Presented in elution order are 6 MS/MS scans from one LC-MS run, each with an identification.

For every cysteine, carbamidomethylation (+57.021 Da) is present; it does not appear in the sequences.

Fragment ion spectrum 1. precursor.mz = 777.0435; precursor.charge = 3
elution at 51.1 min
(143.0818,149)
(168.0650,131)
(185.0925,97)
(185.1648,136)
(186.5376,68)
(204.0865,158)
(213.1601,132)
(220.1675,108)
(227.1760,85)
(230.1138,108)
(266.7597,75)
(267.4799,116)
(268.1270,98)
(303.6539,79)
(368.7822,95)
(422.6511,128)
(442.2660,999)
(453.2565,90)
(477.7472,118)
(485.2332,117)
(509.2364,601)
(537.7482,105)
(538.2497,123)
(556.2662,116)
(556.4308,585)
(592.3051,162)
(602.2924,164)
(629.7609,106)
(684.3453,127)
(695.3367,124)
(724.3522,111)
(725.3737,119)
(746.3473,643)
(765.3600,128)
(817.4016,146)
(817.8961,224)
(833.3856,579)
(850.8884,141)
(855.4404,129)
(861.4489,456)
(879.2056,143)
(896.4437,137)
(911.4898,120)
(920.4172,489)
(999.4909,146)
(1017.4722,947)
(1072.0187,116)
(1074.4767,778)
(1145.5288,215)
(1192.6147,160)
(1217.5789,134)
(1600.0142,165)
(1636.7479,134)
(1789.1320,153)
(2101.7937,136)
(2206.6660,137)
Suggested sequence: AASPLSTPTSAQAAGPSSGSCPPTK with an M+1 precursor
Est. probability: 90%
Molecular formula: C96H158N28O37S; Backbone bonds with an ion: 12 of 24; From protein: CD320 antigen (CD320, Q9NPF0)
Fragment assignments:
(143.0818,149) = b2
(168.0650,131) = n/a
(185.0925,97) = int. SP
(185.1648,136) = n/a
(186.5376,68) = n/a
(204.0865,158) = n/a
(213.1601,132) = n/a
(220.1675,108) = n/a
(227.1760,85) = n/a
(230.1138,108) = b3
(266.7597,75) = n/a
(267.4799,116) = n/a
(268.1270,98) = n/a
(303.6539,79) = n/a
(368.7822,95) = n/a
(422.6511,128) = n/a
(442.2660,999) = y4
(453.2565,90) = n/a
(477.7472,118) = n/a
(485.2332,117) = int. PTSAQ
(509.2364,601) = y10^2
(537.7482,105) = y11^2
(538.2497,123) = y11^2+i
(556.2662,116) = n/a
(556.4308,585) = n/a
(592.3051,162) = n/a
(602.2924,164) = y5
(629.7609,106) = n/a
(684.3453,127) = n/a
(695.3367,124) = n/a
(724.3522,111) = n/a
(725.3737,119) = b8
(746.3473,643) = y7
(765.3600,128) = n/a
(817.4016,146) = n/a
(817.8961,224) = n/a
(833.3856,579) = y8
(850.8884,141) = y18^2
(855.4404,129) = n/a
(861.4489,456) = n/a
(879.2056,143) = n/a
(896.4437,137) = n/a
(911.4898,120) = n/a
(920.4172,489) = y9
(999.4909,146) = n/a
(1017.4722,947) = y10
(1072.0187,116) = n/a
(1074.4767,778) = y11
(1145.5288,215) = y12
(1192.6147,160) = n/a
(1217.5789,134) = n/a
(1600.0142,165) = n/a
(1636.7479,134) = n/a
(1789.1320,153) = n/a
(2101.7937,136) = n/a
(2206.6660,137) = n/a

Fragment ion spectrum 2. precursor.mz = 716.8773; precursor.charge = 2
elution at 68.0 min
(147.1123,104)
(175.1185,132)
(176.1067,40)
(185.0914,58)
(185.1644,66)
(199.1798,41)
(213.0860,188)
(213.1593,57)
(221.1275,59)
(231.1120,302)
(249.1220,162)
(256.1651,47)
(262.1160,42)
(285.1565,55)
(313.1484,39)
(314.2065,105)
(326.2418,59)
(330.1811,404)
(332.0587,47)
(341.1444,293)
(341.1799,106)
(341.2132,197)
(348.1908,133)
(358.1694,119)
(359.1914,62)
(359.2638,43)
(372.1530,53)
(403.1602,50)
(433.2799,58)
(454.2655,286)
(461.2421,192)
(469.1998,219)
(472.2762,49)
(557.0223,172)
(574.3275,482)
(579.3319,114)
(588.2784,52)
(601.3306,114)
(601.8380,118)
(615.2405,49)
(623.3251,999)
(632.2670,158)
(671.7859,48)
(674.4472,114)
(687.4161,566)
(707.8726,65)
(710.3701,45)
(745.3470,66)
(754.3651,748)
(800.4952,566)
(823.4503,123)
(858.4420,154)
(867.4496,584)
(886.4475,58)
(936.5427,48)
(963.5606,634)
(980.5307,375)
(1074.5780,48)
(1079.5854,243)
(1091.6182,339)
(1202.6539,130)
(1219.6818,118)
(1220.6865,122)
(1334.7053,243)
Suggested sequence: PDQQYLILNTAR with an M+1 precursor
Est. probability: 90%
Molecular formula: C63H102N18O20; Backbone bonds with an ion: 9 of 11; From protein: Vacuolar protein sorting-associated protein 35 (VPS35, Q96QK1)
Fragment assignments:
(147.1123,104) = n/a
(175.1185,132) = y1
(176.1067,40) = n/a
(185.0914,58) = a2
(185.1644,66) = n/a
(199.1798,41) = n/a
(213.0860,188) = b2
(213.1593,57) = n/a
(221.1275,59) = n/a
(231.1120,302) = n/a
(249.1220,162) = n/a
(256.1651,47) = n/a
(262.1160,42) = n/a
(285.1565,55) = n/a
(313.1484,39) = a3
(314.2065,105) = n/a
(326.2418,59) = n/a
(330.1811,404) = y3-NH3
(332.0587,47) = n/a
(341.1444,293) = b3
(341.1799,106) = n/a
(341.2132,197) = n/a
(348.1908,133) = n/a
(358.1694,119) = n/a
(359.1914,62) = n/a
(359.2638,43) = n/a
(372.1530,53) = int. DQQ
(403.1602,50) = n/a
(433.2799,58) = n/a
(454.2655,286) = n/a
(461.2421,192) = y4
(469.1998,219) = b4
(472.2762,49) = n/a
(557.0223,172) = n/a
(574.3275,482) = y5
(579.3319,114) = n/a
(588.2784,52) = n/a
(601.3306,114) = y10-H2O^2
(601.8380,118) = y10-H2O^2+i
(615.2405,49) = b5-NH3
(623.3251,999) = n/a
(632.2670,158) = b5
(671.7859,48) = n/a
(674.4472,114) = n/a
(687.4161,566) = y6
(707.8726,65) = parent-NH3^2
(710.3701,45) = n/a
(745.3470,66) = b6
(754.3651,748) = n/a
(800.4952,566) = y7
(823.4503,123) = n/a
(858.4420,154) = b7
(867.4496,584) = n/a
(886.4475,58) = n/a
(936.5427,48) = n/a
(963.5606,634) = y8
(980.5307,375) = n/a
(1074.5780,48) = y9-NH3
(1079.5854,243) = n/a
(1091.6182,339) = y9
(1202.6539,130) = y10-NH3
(1219.6818,118) = y10
(1220.6865,122) = y10+i
(1334.7053,243) = y11

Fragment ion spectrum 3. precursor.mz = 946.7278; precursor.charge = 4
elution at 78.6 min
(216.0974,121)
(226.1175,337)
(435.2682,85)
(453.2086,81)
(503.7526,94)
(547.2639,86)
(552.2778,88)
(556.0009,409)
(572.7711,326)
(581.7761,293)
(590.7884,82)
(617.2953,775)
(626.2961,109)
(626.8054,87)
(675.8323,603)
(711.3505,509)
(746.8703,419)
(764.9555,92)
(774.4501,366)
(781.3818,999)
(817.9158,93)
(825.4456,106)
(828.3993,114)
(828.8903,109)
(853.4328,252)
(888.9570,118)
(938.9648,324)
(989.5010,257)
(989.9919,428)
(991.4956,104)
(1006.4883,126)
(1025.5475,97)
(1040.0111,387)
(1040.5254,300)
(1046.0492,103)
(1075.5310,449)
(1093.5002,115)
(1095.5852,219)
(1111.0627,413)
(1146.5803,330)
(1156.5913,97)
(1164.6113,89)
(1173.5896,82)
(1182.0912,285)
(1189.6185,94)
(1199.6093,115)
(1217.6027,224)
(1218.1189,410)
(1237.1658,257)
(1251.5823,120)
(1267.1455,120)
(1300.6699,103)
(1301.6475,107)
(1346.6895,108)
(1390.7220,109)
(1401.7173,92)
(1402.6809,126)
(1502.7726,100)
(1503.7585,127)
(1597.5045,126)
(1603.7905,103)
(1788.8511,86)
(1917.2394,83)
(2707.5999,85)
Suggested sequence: PPQAASTGAPQSSAVAAAAATTTATTTTTSSGGHPLEFLR
Est. probability: 98%
Molecular formula: C160H259N47O59; Backbone bonds with an ion: 20 of 39; From protein: UV excision repair protein RAD23 homolog B (RAD23B, P54727)
Fragment assignments:
(216.0974,121) = n/a
(226.1175,337) = int. GAP
(435.2682,85) = y3
(453.2086,81) = n/a
(503.7526,94) = n/a
(547.2639,86) = n/a
(552.2778,88) = b6
(556.0009,409) = n/a
(572.7711,326) = n/a
(581.7761,293) = n/a
(590.7884,82) = n/a
(617.2953,775) = n/a
(626.2961,109) = n/a
(626.8054,87) = n/a
(675.8323,603) = n/a
(711.3505,509) = n/a
(746.8703,419) = n/a
(764.9555,92) = n/a
(774.4501,366) = y6
(781.3818,999) = b9
(817.9158,93) = n/a
(825.4456,106) = n/a
(828.3993,114) = n/a
(828.8903,109) = n/a
(853.4328,252) = n/a
(888.9570,118) = n/a
(938.9648,324) = y18^2
(989.5010,257) = y19^2
(989.9919,428) = n/a
(991.4956,104) = n/a
(1006.4883,126) = b11
(1025.5475,97) = y9
(1040.0111,387) = y20^2
(1040.5254,300) = n/a
(1046.0492,103) = n/a
(1075.5310,449) = y21^2
(1093.5002,115) = n/a
(1095.5852,219) = n/a
(1111.0627,413) = y22^2
(1146.5803,330) = y23^2
(1156.5913,97) = n/a
(1164.6113,89) = n/a
(1173.5896,82) = y24-NH3^2
(1182.0912,285) = y24^2
(1189.6185,94) = n/a
(1199.6093,115) = y11
(1217.6027,224) = y25^2
(1218.1189,410) = n/a
(1237.1658,257) = n/a
(1251.5823,120) = b14
(1267.1455,120) = y26^2
(1300.6699,103) = y12
(1301.6475,107) = n/a
(1346.6895,108) = n/a
(1390.7220,109) = n/a
(1401.7173,92) = y13
(1402.6809,126) = n/a
(1502.7726,100) = y14
(1503.7585,127) = n/a
(1597.5045,126) = n/a
(1603.7905,103) = y15
(1788.8511,86) = n/a
(1917.2394,83) = n/a
(2707.5999,85) = n/a

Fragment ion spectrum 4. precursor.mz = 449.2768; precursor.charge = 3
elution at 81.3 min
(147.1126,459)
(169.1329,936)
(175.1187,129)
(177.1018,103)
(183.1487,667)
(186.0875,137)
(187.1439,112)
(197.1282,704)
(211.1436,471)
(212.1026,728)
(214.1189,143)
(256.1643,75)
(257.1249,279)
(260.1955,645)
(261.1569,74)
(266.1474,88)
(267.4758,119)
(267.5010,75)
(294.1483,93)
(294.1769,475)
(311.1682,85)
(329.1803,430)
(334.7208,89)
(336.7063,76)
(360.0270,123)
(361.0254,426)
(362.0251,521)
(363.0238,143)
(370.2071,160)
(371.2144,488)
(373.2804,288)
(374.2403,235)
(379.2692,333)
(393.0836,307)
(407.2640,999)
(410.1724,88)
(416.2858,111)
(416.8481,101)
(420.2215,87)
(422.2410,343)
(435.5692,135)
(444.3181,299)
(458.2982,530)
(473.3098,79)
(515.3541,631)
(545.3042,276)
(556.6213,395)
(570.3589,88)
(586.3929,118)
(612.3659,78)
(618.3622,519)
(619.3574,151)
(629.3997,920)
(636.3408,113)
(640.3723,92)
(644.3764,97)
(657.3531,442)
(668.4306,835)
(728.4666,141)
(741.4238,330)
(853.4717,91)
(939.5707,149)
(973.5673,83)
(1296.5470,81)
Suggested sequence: PVPLPNVNAAILK
Est. probability: 99%
Molecular formula: C63H108N16O16; Backbone bonds with an ion: 10 of 12; From protein: S-phase kinase-associated protein 1 (SKP1, P63208)
Fragment assignments:
(147.1126,459) = y1
(169.1329,936) = a2
(175.1187,129) = n/a
(177.1018,103) = n/a
(183.1487,667) = n/a
(186.0875,137) = n/a
(187.1439,112) = y3^2
(197.1282,704) = b2
(211.1436,471) = n/a
(212.1026,728) = n/a
(214.1189,143) = n/a
(256.1643,75) = int. AAI
(257.1249,279) = int. NAA
(260.1955,645) = y2
(261.1569,74) = n/a
(266.1474,88) = n/a
(267.4758,119) = n/a
(267.5010,75) = n/a
(294.1483,93) = n/a
(294.1769,475) = b3
(311.1682,85) = int. PNV
(329.1803,430) = n/a
(334.7208,89) = n/a
(336.7063,76) = n/a
(360.0270,123) = n/a
(361.0254,426) = n/a
(362.0251,521) = n/a
(363.0238,143) = n/a
(370.2071,160) = int. NAAI
(371.2144,488) = n/a
(373.2804,288) = y3
(374.2403,235) = n/a
(379.2692,333) = a4
(393.0836,307) = n/a
(407.2640,999) = b4
(410.1724,88) = n/a
(416.2858,111) = n/a
(416.8481,101) = n/a
(420.2215,87) = n/a
(422.2410,343) = int. PLPN
(435.5692,135) = n/a
(444.3181,299) = y4
(458.2982,530) = n/a
(473.3098,79) = n/a
(515.3541,631) = y5
(545.3042,276) = n/a
(556.6213,395) = n/a
(570.3589,88) = n/a
(586.3929,118) = n/a
(612.3659,78) = y6-NH3
(618.3622,519) = b6
(619.3574,151) = n/a
(629.3997,920) = y6
(636.3408,113) = n/a
(640.3723,92) = n/a
(644.3764,97) = n/a
(657.3531,442) = n/a
(668.4306,835) = n/a
(728.4666,141) = y7
(741.4238,330) = n/a
(853.4717,91) = n/a
(939.5707,149) = n/a
(973.5673,83) = n/a
(1296.5470,81) = n/a

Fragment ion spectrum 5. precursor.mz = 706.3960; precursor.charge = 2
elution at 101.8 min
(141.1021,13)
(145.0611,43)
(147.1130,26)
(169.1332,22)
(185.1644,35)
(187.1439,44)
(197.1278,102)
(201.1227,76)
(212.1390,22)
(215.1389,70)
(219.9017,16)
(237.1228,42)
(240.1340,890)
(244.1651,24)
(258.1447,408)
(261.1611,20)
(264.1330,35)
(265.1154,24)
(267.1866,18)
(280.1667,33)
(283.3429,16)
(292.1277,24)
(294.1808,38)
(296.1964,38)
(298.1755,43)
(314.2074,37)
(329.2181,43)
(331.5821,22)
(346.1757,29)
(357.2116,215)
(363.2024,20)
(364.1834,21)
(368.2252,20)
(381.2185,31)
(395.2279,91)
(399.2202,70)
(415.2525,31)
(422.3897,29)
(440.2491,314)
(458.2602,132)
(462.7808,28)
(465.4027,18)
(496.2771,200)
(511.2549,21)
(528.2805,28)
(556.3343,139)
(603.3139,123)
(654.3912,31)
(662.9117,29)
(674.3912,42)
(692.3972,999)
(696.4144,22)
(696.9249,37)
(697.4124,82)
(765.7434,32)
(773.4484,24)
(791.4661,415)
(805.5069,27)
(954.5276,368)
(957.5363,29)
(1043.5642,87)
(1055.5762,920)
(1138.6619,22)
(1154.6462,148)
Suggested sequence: [Carbamyl]-TLVTYVPVTTFK
Est. probability: 99%
Molecular formula: C67H106N14O19; Backbone bonds with an ion: 10 of 11; From protein: Large ribosomal subunit protein eL31 (RPL31, P62899)
Fragment assignments:
(141.1021,13) = n/a
(145.0611,43) = b1
(147.1130,26) = y1
(169.1332,22) = int. VP-CO
(185.1644,35) = n/a
(187.1439,44) = n/a
(197.1278,102) = int. VP
(201.1227,76) = int. VT
(212.1390,22) = n/a
(215.1389,70) = n/a
(219.9017,16) = n/a
(237.1228,42) = n/a
(240.1340,890) = b2-H2O
(244.1651,24) = n/a
(258.1447,408) = b2
(261.1611,20) = n/a
(264.1330,35) = n/a
(265.1154,24) = n/a
(267.1866,18) = n/a
(280.1667,33) = int. PVT-H2O
(283.3429,16) = n/a
(292.1277,24) = n/a
(294.1808,38) = y2
(296.1964,38) = int. VPV
(298.1755,43) = int. PVT
(314.2074,37) = int. LVT
(329.2181,43) = a3
(331.5821,22) = n/a
(346.1757,29) = int. VTY-H2O
(357.2116,215) = b3
(363.2024,20) = n/a
(364.1834,21) = int. VTY
(368.2252,20) = n/a
(381.2185,31) = n/a
(395.2279,91) = y3
(399.2202,70) = int. PVTT
(415.2525,31) = n/a
(422.3897,29) = n/a
(440.2491,314) = b4-H2O
(458.2602,132) = b4
(462.7808,28) = n/a
(465.4027,18) = n/a
(496.2771,200) = y4
(511.2549,21) = n/a
(528.2805,28) = n/a
(556.3343,139) = n/a
(603.3139,123) = b5-H2O
(654.3912,31) = n/a
(662.9117,29) = n/a
(674.3912,42) = y6-H2O
(692.3972,999) = y6
(696.4144,22) = n/a
(696.9249,37) = n/a
(697.4124,82) = n/a
(765.7434,32) = n/a
(773.4484,24) = y7-H2O
(791.4661,415) = y7
(805.5069,27) = n/a
(954.5276,368) = y8
(957.5363,29) = n/a
(1043.5642,87) = n/a
(1055.5762,920) = y9
(1138.6619,22) = n/a
(1154.6462,148) = y10

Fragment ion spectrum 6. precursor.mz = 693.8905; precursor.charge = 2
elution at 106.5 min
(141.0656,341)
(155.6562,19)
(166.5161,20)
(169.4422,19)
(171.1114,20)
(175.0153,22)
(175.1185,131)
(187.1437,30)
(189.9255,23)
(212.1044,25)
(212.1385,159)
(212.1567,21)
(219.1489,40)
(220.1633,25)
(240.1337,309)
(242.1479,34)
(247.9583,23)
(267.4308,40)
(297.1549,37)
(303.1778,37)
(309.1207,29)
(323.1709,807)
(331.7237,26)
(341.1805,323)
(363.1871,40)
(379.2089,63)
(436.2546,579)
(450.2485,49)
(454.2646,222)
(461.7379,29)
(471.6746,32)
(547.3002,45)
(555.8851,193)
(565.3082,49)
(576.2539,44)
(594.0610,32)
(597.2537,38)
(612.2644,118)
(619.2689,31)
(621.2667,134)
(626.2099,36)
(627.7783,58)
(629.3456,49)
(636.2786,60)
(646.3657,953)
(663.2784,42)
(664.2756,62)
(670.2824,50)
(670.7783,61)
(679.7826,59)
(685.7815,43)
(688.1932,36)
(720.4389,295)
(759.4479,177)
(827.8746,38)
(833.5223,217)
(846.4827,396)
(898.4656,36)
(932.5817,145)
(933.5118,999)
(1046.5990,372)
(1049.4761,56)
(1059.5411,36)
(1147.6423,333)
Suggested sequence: [Carbamyl]-PVTLSSIPVFQR
Est. probability: 99%
Molecular formula: C63H103N17O18; Backbone bonds with an ion: 10 of 11; From protein: Neutral alpha-glucosidase AB (GANAB, Q14697)
Fragment assignments:
(141.0656,341) = b1
(155.6562,19) = n/a
(166.5161,20) = n/a
(169.4422,19) = n/a
(171.1114,20) = n/a
(175.0153,22) = n/a
(175.1185,131) = y1
(187.1437,30) = n/a
(189.9255,23) = n/a
(212.1044,25) = n/a
(212.1385,159) = a2
(212.1567,21) = n/a
(219.1489,40) = n/a
(220.1633,25) = n/a
(240.1337,309) = b2
(242.1479,34) = n/a
(247.9583,23) = n/a
(267.4308,40) = n/a
(297.1549,37) = n/a
(303.1778,37) = y2
(309.1207,29) = n/a
(323.1709,807) = b3-H2O
(331.7237,26) = n/a
(341.1805,323) = b3
(363.1871,40) = n/a
(379.2089,63) = n/a
(436.2546,579) = b4-H2O
(450.2485,49) = y3
(454.2646,222) = b4
(461.7379,29) = n/a
(471.6746,32) = n/a
(547.3002,45) = n/a
(555.8851,193) = n/a
(565.3082,49) = n/a
(576.2539,44) = n/a
(594.0610,32) = n/a
(597.2537,38) = n/a
(612.2644,118) = n/a
(619.2689,31) = n/a
(621.2667,134) = n/a
(626.2099,36) = n/a
(627.7783,58) = n/a
(629.3456,49) = y5-NH3
(636.2786,60) = n/a
(646.3657,953) = y5
(663.2784,42) = n/a
(664.2756,62) = n/a
(670.2824,50) = n/a
(670.7783,61) = n/a
(679.7826,59) = n/a
(685.7815,43) = n/a
(688.1932,36) = n/a
(720.4389,295) = n/a
(759.4479,177) = y6
(827.8746,38) = n/a
(833.5223,217) = n/a
(846.4827,396) = y7
(898.4656,36) = n/a
(932.5817,145) = n/a
(933.5118,999) = y8
(1046.5990,372) = y9
(1049.4761,56) = n/a
(1059.5411,36) = n/a
(1147.6423,333) = y10

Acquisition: This one is from Homo sapiens. Recorded for this sample: strain: NB4; material: cells; medium: RPMI-1640; method: label-free nanoLC-MS/MS, Q Exactive, Top10 HCD. Fragmentation was carried out by HCD.